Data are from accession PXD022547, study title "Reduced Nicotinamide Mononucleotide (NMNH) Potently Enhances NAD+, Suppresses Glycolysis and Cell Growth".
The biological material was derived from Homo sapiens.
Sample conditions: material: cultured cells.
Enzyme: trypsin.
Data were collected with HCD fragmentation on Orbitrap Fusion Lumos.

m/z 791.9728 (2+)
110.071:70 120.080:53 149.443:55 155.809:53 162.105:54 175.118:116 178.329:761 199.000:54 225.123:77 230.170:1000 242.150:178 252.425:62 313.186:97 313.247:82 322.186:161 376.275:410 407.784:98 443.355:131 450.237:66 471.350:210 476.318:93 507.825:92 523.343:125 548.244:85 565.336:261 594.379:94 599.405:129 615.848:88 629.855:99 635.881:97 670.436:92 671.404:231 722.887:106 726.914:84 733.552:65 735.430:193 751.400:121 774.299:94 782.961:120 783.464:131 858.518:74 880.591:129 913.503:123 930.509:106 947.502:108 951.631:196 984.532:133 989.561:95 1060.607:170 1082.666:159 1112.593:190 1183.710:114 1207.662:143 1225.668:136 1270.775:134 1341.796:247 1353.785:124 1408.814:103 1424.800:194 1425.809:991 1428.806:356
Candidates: {"K[+229.1629]IQASTMAFK[+229.1629]": "80%", "[+229.1629]-KIQASTMAFK[+229.1629]": "15%"}
Localization is not certain.
Species: Homo sapiens
Observed mass: 1581.931 Da
Labelled peaks (top candidate): 376.275 -> y1, 523.343 -> y2, 594.379 -> y3, 913.503 -> y6, 984.532 -> y7, 1112.593 -> y8, 1225.668 -> y9, 471.350 -> b2, 599.405 -> b3, 670.436 -> b4, 858.518 -> b6, 989.561 -> b7, 1060.607 -> b8, 1207.662 -> b9, 443.355 -> a2, 782.961 -> precursor-H2O++, 783.464 -> precursor-NH3++, 313.186 -> internal IQA, 120.080 -> imm F, 230.170 -> cleaved tag